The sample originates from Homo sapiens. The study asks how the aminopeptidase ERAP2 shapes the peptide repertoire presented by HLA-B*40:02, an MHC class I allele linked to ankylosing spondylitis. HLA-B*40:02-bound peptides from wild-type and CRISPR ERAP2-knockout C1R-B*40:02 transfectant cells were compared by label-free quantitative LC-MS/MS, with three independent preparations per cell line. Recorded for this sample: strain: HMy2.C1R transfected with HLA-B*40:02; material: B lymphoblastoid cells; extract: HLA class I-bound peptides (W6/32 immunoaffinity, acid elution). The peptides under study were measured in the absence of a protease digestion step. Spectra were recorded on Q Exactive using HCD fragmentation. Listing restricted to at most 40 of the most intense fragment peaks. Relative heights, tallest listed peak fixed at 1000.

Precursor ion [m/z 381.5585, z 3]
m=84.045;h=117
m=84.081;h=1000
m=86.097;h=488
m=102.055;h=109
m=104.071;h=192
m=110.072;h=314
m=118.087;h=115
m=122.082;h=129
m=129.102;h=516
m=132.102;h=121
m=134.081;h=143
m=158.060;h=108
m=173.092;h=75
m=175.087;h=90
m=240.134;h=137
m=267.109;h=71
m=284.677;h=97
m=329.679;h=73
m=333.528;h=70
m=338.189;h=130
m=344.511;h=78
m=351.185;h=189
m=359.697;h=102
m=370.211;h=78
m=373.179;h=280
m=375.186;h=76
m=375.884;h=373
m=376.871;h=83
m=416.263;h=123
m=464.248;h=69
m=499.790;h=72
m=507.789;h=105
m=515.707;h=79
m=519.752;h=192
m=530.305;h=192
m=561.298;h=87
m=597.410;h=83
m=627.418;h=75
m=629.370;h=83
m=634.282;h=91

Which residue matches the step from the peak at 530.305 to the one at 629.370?
Here the gap is 99.065, a match for valine (V) with its residue mass of 99.068.

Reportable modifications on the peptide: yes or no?
No reportable modification.

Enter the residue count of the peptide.
9 residues in total.

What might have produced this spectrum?
KEKQVNQRI - 99%

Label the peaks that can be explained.
84.045,imm(E-H2O)
84.081,imm(K-NH3)
86.097,imm(L/I)
102.055,imm(E)
132.102,y1
240.134,b2-H2O
375.884,p-NH3+++
416.263,y3
507.789,y8++
530.305,y4
629.370,y5

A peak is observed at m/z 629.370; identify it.
The signal at m/z 629.370 corresponds to y5, namely the last 5 residues (VNQRI), charge 1+.

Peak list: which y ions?
y1, y3, y4, y5 and y8.

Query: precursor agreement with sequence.
Theoretical m/z 381.5595; mass error -2.7 ppm.

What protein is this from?
DNA polymerase kappa (POLK, Q9UBT6), residues 56 to 64.